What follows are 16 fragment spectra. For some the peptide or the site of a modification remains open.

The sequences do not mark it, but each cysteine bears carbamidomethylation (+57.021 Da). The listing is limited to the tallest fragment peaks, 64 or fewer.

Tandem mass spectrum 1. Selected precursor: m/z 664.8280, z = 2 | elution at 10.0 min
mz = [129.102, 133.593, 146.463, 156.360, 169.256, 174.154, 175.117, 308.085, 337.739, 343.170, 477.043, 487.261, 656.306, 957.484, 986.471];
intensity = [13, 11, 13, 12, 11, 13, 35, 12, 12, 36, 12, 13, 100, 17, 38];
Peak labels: 175.117 is y1, 487.261 is y4, 986.471 is y9, 343.170 is b3, 656.306 is precursor-NH3 2+
Assignment: RADAAGHYPSQR
Certainty: likely, 65%

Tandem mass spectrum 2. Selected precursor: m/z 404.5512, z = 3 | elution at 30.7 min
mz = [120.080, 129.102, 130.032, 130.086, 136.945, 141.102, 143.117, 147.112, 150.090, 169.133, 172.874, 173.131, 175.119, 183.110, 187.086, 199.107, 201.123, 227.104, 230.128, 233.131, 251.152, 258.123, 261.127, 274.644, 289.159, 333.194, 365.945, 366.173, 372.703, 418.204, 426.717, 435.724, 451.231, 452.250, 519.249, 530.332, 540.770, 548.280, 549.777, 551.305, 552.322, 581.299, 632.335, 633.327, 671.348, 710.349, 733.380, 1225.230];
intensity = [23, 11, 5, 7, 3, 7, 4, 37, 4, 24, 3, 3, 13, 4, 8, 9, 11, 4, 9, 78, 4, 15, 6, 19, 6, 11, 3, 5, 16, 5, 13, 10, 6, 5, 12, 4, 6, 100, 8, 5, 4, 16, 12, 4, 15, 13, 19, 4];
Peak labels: 175.119 is y1, 289.159 is y2, 418.204 is y3, 519.249 is y4, 632.335 is y5, 733.380 is y6, 435.724 is y7 2+, 549.777 is y9 2+, 426.717 is y7-H2O 2+, 540.770 is y9-H2O 2+, 201.123 is a2
Assignment: LDLHTITENR
Certainty: confident, 99%
Monoisotopic mass: 1210.6306 Da; Mass error: +1.0 ppm; Bonds covered: 8 of 9; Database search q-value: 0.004; Protein match: BTB domain-containing protein (CELE_Y97E10AR.1, Q9N2U9)

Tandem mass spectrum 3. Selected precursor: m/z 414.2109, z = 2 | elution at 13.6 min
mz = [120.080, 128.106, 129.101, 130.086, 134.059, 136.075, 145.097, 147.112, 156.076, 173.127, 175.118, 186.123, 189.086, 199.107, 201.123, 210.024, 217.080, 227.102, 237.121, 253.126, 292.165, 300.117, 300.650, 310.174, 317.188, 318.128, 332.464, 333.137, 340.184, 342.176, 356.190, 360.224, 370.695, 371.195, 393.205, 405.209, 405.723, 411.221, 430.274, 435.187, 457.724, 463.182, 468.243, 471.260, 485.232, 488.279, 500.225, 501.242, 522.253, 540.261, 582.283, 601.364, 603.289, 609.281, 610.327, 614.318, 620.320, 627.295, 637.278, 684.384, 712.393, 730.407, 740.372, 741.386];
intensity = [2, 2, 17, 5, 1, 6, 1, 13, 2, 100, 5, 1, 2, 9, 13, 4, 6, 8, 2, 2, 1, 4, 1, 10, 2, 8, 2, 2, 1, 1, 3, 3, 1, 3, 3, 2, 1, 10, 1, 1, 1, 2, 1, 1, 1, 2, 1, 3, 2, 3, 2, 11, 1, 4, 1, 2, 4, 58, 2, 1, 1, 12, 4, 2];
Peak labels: 147.112 is y1, 310.174 is y2, 411.221 is y3, 540.261 is y4, 627.295 is y5, 740.372 is y6, 370.695 is y6 2+, 201.123 is b2, 129.101 is y1-H2O, 130.086 is y1-NH3, 292.165 is y2-H2O, 393.205 is y3-H2O, 522.253 is y4-H2O, 609.281 is y5-H2O, 500.225 is b5-H2O, 173.127 is a2, 405.209 is precursor-H2O 2+, 189.086 is internal-SE-CO, 217.080 is internal-SE, 300.117 is internal-SET-H2O, 318.128 is internal-SET, 136.075 is imm(Y)
Assignment: SLSETYK
Certainty: probable, 95%
Monoisotopic mass: 826.4072 Da; Mass error: -0.0 ppm; Bonds covered: 6 of 6; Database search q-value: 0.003; Protein match: DNA primase small subunit (pri-1, P34471)

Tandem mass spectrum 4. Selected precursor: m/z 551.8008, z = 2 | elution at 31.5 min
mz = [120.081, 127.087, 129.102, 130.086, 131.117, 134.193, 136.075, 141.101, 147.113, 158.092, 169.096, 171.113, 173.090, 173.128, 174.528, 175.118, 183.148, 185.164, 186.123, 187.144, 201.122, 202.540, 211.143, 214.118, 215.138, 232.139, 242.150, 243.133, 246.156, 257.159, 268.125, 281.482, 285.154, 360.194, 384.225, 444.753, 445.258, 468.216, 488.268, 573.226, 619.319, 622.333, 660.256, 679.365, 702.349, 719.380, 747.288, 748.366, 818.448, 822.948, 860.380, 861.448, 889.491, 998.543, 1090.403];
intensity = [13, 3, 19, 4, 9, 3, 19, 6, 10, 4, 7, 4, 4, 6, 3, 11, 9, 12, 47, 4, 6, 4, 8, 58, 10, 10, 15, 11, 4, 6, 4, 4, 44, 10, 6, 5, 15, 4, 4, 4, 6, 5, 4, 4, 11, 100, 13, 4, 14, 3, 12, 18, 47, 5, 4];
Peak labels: no assignments
Assignment: unidentified

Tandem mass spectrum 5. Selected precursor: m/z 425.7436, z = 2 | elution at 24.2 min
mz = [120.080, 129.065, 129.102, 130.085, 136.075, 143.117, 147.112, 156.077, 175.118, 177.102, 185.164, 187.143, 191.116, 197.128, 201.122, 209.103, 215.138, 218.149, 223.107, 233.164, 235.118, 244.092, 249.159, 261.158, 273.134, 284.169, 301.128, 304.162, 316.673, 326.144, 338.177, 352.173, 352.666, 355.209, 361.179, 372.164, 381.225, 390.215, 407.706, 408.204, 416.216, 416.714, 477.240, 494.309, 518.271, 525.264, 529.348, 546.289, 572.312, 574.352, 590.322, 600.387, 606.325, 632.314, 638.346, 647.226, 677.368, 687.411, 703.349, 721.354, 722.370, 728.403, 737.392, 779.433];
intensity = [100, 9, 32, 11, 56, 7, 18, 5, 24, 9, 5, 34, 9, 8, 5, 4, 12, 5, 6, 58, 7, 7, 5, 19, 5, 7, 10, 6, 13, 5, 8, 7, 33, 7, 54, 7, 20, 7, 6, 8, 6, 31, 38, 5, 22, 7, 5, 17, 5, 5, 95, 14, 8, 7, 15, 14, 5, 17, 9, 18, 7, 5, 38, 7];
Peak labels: 175.118 is y1, 477.240 is y4, 590.322 is y5, 737.392 is y6, 261.158 is b2, 572.312 is y5-H2O, 233.164 is a2, 120.080 is imm(F)
Assignment: IFLSSQR
Certainty: probable, 90%
Monoisotopic mass: 849.4709 Da; Mass error: +2.1 ppm; Bonds covered: 4 of 6; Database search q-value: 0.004; Protein match: Movement protein (CELE_T23B3.1, P91492)

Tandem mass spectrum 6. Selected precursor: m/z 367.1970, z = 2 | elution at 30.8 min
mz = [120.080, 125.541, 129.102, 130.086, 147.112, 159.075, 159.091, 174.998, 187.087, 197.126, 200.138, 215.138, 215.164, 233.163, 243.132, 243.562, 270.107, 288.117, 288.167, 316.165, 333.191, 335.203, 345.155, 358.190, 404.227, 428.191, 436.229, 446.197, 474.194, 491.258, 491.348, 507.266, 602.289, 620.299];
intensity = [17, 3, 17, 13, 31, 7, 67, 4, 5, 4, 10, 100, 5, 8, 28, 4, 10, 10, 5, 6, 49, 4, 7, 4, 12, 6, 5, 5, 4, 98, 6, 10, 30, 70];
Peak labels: no assignments
Assignment: no reliable match

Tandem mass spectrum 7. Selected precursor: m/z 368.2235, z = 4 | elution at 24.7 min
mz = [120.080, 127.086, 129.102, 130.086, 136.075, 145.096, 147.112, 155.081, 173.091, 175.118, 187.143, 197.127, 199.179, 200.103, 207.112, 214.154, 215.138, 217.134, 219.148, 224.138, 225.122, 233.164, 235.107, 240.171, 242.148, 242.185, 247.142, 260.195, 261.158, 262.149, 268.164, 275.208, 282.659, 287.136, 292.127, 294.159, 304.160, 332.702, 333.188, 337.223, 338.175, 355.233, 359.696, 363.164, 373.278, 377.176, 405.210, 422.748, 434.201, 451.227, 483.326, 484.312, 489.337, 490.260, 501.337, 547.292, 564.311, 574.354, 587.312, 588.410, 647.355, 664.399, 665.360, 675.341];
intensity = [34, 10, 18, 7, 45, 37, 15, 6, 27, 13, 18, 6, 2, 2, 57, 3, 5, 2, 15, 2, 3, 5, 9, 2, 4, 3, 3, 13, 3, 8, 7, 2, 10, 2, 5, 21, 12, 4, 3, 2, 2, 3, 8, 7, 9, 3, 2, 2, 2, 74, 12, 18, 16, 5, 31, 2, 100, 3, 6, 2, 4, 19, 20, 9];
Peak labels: no assignments
Assignment: unassigned

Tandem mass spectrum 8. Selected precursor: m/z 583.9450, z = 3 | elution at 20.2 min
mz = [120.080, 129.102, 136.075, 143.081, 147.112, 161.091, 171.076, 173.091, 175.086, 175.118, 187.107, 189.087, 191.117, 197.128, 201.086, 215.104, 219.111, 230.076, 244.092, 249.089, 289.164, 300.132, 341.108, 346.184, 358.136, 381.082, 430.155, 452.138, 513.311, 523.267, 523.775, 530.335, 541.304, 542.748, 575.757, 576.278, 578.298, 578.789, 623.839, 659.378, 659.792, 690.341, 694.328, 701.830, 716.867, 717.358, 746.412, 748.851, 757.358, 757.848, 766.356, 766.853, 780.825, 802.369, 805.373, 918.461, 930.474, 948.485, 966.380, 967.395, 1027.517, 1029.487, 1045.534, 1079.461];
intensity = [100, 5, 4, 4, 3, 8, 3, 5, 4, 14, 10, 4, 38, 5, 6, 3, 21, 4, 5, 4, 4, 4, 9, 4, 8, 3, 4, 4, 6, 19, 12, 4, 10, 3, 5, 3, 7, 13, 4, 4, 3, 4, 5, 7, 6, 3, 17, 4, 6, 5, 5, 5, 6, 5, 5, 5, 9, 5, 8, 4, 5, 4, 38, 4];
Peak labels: no assignments
Assignment: none found

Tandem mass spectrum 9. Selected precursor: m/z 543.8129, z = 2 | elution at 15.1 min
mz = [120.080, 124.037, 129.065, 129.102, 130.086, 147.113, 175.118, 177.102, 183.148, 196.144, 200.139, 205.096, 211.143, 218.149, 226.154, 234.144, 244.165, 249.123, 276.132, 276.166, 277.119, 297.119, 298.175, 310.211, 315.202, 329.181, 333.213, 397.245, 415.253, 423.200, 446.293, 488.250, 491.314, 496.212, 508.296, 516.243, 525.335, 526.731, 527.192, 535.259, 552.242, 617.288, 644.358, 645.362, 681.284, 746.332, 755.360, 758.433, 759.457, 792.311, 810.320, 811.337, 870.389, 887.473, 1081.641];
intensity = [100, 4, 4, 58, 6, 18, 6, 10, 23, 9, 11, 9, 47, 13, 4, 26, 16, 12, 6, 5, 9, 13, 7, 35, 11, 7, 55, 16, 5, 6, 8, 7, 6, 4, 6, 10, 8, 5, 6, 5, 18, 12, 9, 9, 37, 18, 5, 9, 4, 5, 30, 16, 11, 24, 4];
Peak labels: 147.113 is y1, 218.149 is y2, 645.362 is y6, 758.433 is y7, 887.473 is y8, 508.296 is y9 2+, 200.139 is b2, 329.181 is b3, 129.102 is y1-H2O, 130.086 is y1-NH3
Assignment: AKEIAENLAK
Certainty: probable, 85%
Monoisotopic mass: 1085.6081 Da; Mass error: +2.9 ppm; Bonds covered: 6 of 9; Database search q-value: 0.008; Protein match: Cyclin L homolog cyl-1 (cyl-1, G5EBX3)

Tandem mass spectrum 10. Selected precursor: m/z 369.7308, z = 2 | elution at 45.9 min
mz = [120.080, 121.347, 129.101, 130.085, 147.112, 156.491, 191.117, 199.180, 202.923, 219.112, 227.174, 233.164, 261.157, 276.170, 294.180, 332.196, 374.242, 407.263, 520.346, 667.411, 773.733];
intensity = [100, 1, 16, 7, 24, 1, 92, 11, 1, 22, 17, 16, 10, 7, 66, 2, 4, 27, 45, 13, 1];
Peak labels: no assignments
Assignment: not identified

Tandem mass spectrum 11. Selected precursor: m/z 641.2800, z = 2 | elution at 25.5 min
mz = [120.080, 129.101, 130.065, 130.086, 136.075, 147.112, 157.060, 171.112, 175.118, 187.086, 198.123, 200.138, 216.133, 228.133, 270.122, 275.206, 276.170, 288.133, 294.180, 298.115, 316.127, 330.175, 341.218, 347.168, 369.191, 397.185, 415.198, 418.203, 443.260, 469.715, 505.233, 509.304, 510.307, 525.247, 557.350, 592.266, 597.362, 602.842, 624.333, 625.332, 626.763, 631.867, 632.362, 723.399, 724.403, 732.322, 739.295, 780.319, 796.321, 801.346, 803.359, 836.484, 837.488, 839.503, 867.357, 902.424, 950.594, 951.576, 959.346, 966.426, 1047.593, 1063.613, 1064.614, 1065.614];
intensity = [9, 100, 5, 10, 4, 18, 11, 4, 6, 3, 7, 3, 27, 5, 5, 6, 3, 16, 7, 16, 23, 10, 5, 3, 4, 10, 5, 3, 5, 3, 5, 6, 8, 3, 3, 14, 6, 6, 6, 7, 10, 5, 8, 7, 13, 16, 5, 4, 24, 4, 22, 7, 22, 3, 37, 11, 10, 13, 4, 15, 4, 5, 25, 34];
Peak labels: no assignments
Assignment: unknown

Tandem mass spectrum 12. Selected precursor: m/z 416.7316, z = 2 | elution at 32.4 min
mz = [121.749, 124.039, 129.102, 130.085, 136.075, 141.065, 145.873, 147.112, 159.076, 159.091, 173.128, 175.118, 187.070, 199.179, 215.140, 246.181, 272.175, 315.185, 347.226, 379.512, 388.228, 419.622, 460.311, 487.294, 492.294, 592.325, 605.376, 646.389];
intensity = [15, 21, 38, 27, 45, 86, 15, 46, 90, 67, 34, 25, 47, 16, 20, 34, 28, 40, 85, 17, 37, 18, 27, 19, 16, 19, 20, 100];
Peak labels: 147.112 is y1, 246.181 is y2, 347.226 is y3, 460.311 is y4, 646.389 is y5, 388.228 is y6 2+, 187.070 is b2, 129.102 is y1-H2O, 130.085 is y1-NH3, 315.185 is y5-NH3 2+, 159.076 is a2, 215.140 is internal-IT, 159.091 is imm(W)
Assignment: GEWITVK
Certainty: confident, 98%
Monoisotopic mass: 831.4491 Da; Mass error: -0.5 ppm; Bonds covered: 6 of 6; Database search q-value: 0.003; Protein match: Apyrase apy-1 (apy-1, Q19202)

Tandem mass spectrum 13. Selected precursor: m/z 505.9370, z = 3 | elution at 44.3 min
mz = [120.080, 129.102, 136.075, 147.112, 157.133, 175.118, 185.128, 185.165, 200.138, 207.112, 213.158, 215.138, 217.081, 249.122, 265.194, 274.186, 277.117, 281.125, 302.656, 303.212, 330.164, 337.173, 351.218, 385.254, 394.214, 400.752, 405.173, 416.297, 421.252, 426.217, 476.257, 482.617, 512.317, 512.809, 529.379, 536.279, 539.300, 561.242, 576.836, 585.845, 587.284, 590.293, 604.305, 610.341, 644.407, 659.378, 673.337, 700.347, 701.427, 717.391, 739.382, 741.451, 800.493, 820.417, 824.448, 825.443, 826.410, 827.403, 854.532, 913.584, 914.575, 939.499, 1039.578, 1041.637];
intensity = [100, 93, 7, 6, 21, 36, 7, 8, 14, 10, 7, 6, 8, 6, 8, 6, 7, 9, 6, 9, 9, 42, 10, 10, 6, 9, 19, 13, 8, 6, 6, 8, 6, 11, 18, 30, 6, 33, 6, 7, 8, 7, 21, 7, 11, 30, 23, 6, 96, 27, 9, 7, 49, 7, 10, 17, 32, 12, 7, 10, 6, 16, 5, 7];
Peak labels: 175.118 is y1, 426.217 is y3, 539.300 is y4, 610.341 is y5, 739.382 is y6, 826.410 is y7, 939.499 is y8, 207.112 is a2, 330.164 is internal-SEL, 120.080 is imm(F)
Assignment: FSELVISEALNHR as its M+1 isotope
Certainty: probable, 90%
Monoisotopic mass: 1513.7889 Da; Bonds covered: 7 of 12

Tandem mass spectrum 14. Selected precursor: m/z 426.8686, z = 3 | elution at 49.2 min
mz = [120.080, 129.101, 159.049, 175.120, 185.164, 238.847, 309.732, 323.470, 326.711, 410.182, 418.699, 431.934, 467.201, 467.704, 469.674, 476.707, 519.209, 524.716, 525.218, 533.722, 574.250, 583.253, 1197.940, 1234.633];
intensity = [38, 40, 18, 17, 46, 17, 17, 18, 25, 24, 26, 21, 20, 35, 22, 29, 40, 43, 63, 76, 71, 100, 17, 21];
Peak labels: no assignments
Assignment: no confident match

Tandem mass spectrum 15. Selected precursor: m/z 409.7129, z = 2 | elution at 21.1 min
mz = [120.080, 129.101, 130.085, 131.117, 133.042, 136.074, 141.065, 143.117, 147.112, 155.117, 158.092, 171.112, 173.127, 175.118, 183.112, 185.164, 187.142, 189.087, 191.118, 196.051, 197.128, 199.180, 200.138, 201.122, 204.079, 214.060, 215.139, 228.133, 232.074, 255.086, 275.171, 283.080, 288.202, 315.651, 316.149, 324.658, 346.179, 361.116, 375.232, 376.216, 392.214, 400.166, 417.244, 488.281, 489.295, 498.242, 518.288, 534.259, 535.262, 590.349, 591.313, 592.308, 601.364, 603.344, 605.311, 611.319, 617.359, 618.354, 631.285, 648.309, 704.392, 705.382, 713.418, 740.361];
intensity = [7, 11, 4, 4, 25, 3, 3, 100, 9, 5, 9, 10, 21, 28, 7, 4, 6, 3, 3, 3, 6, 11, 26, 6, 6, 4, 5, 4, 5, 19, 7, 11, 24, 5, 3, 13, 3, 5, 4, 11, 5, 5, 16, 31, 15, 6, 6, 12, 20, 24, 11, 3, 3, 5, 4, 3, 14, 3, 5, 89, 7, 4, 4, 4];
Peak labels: 175.118 is y1, 288.202 is y2, 417.244 is y3, 488.281 is y4, 648.309 is y5, 324.658 is y5 2+, 171.112 is b2, 158.092 is y1-NH3, 631.285 is y5-NH3, 315.651 is y5-H2O 2+, 316.149 is y5-NH3 2+, 143.117 is a2, 204.079 is internal-CA-CO, 232.074 is internal-CA, 361.116 is internal-CAE, 133.042 is imm(C(cam))
Assignment: GICAEIR
Certainty: probable, 85%
Monoisotopic mass: 817.4116 Da; Mass error: -0.5 ppm; Bonds covered: 5 of 6; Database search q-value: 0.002; Protein match: Molybdopterin synthase catalytic subunit (nmrk-1, P91500)

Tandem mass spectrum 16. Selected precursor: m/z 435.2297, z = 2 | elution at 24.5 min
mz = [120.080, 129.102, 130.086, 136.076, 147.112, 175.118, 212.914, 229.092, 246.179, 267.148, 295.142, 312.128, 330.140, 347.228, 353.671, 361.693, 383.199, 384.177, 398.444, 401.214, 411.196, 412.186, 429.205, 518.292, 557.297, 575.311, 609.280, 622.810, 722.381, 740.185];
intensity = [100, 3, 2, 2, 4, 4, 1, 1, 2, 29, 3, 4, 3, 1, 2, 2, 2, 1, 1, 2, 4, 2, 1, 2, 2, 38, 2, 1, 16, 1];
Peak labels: 147.112 is y1, 246.179 is y2, 347.228 is y3, 518.292 is y5, 575.311 is y6, 722.381 is y7, 361.693 is y7 2+, 295.142 is b2, 129.102 is y1-H2O, 130.086 is y1-NH3, 557.297 is y6-H2O, 267.148 is a2, 229.092 is internal-GGN, 330.140 is internal-GGNT, 120.080 is imm(F)
Assignment: FFGGNTVK
Certainty: probable, 95%
Monoisotopic mass: 868.4443 Da; Mass error: +0.6 ppm; Bonds covered: 6 of 7; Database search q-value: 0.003; Protein match: Poly(U)-binding-splicing factor rnp-6 (rnp-6, Q9N3S4)

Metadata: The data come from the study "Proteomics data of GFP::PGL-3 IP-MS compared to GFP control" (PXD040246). The material is from Caenorhabditis elegans. Conditions of this sample: material: embryos; treatment: heat stress (26 °C); extract: GFP-Trap immunoprecipitation. Cleavage enzyme: trypsin. These are HCD spectra acquired on Orbitrap Exploris 480.